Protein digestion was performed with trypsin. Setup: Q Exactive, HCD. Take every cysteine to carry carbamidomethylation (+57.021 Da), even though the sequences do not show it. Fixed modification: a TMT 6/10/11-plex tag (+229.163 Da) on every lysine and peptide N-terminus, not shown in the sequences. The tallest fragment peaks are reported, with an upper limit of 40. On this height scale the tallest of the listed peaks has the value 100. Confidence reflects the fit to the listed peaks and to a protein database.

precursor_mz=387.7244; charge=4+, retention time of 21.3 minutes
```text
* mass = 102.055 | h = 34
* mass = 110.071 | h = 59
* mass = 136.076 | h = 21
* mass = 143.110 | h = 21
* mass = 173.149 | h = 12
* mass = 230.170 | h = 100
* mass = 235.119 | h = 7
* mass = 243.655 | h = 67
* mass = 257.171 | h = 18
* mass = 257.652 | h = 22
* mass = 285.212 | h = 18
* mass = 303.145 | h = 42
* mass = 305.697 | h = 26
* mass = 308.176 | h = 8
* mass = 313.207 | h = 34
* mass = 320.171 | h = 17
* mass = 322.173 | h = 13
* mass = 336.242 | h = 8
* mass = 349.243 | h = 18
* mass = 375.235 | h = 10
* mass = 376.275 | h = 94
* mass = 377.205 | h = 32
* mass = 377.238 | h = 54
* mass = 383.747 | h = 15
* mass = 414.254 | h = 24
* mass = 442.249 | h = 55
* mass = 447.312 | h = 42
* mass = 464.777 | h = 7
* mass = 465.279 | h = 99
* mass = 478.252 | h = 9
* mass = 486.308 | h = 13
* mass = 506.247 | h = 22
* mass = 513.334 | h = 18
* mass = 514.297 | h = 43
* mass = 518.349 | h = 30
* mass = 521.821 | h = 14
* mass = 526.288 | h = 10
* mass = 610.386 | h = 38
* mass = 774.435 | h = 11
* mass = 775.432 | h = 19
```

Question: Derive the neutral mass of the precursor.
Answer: 1546.868 Da, which is the difference m/z − 1.00728 multiplied by 4.

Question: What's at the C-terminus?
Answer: Lysine, written K.

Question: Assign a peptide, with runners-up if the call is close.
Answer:
1. M(ox)EIYRPHK 99%

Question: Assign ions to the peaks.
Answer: immonium E at 102.055 | immonium H at 110.071 | immonium Y at 136.076 | cleaved tag at 230.170 | y(2)^2 at 257.171 | y(3)^2 at 305.697 | y(4)-17^2 at 375.235 | y(1) at 376.275 | b(1) at 377.205 | y(4)^2 at 383.747 | b(2)-64 at 442.249 | y(5)^2 at 465.279 | a(2) at 478.252 | b(2) at 506.247 | y(2) at 513.334 | y(6)^2 at 521.821 | y(3) at 610.386

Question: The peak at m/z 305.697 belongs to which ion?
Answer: Identity of m/z 305.697: y(3)^2 - the last 3 residues (PHK), charge 2+.

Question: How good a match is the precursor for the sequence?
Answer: Against the calculated m/z of 387.7247, the error is -0.7 ppm.

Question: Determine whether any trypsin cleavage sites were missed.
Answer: The peptide contains none.

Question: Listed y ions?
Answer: y1, y2, y3, y4, y5 and y6.